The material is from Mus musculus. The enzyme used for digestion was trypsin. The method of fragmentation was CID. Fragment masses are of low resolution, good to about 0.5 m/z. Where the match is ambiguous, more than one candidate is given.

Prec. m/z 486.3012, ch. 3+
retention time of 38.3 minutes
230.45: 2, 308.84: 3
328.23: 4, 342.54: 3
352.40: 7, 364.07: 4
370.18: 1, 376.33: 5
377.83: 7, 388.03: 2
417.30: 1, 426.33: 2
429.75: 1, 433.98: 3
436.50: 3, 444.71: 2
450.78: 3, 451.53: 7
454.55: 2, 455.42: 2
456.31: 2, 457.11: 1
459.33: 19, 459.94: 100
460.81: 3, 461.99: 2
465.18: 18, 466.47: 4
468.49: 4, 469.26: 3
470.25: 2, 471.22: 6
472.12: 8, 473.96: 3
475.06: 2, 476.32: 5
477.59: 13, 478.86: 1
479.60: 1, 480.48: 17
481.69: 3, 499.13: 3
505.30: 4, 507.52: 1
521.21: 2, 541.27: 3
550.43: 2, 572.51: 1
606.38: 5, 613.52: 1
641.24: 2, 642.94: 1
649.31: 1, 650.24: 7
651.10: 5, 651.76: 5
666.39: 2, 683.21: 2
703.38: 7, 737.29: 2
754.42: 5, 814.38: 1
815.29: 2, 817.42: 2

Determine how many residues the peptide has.
9 residues long.

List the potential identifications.
- (tmt)-RSPLAPTEK(tmt), firm

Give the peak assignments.
376.33 y(1)
377.83 b(5)++
480.48 prec-H2O+++
505.30 y(2)
541.27 b(8)++
606.38 y(3)
703.38 y(4)
754.42 b(5)

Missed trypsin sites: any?
1, C-terminal to R1.

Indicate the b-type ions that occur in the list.
b5 and b8.